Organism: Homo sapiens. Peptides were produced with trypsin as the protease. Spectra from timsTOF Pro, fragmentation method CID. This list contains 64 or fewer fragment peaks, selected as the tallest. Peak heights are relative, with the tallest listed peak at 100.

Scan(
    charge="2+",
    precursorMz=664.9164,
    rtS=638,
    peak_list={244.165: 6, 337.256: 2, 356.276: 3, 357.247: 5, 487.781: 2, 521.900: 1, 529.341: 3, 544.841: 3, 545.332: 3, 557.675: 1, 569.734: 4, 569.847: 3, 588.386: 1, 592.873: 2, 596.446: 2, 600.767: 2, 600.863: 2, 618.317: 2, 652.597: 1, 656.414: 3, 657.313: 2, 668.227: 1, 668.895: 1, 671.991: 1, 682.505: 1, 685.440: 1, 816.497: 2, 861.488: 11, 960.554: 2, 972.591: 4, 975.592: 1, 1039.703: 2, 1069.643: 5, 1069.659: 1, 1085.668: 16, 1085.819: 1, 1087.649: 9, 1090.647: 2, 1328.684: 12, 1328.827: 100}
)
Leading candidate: KIIIKNFDIPK
Conf.: 0.99
Elemental formula: C64H109N15O15; Calculated monoisotopic mass: 1327.8228 Da; Share of listed intensity explained: 74%; Taxon: Homo sapiens; Precursor neutral mass: 1327.818 Da; Stretches of unproven order: N6-D8, P10-K11
Ion assignments: 244.165 is y2, 357.247 is y3, 861.488 is y7, 487.781 is y8 2+, 1087.649 is y9, 600.863 is y10 2+, 596.446 is b5, 972.591 is b8, 1085.668 is b9, 1069.643 is y9-H2O, 337.256 is b3-H2O, 656.414 is precursor-NH3 2+, 1328.827 is precursor